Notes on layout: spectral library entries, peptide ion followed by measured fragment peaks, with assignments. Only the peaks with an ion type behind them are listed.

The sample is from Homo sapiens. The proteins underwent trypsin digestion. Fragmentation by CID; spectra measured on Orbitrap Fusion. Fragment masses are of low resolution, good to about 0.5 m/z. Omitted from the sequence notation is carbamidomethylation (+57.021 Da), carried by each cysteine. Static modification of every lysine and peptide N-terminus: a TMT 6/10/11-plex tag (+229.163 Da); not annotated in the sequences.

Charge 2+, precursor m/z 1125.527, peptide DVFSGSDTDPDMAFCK
- 345.19 5 [b1]
- 444.24 6 [b2]
- 536.23 5 [y2]
- 591.29 7 [b3]
- 678.40 5 [b4]
- 683.24 5 [y3]
- 754.26 5 [y4]
- 822.32 2 [b6]
- 885.33 35 [y5]
- 937.30 24 [b7]
- 1020.29 2 [b8-H2O]
- 1097.56 100 [y7]
- 1153.26 69 [b9]
- 1154.28 8 [b9 isotope]
- 1313.43 14 [y9]
- 1314.60 4 [y9 isotope]
- 1365.44 15 [b11]
- 1366.45 3 [b11 isotope]
- 1428.57 3 [y10]
- 1496.69 3 [b12]
- 1572.68 5 [y12]
- 1659.76 6 [y13]
- 1806.65 5 [y14]
Estimated confidence: 99%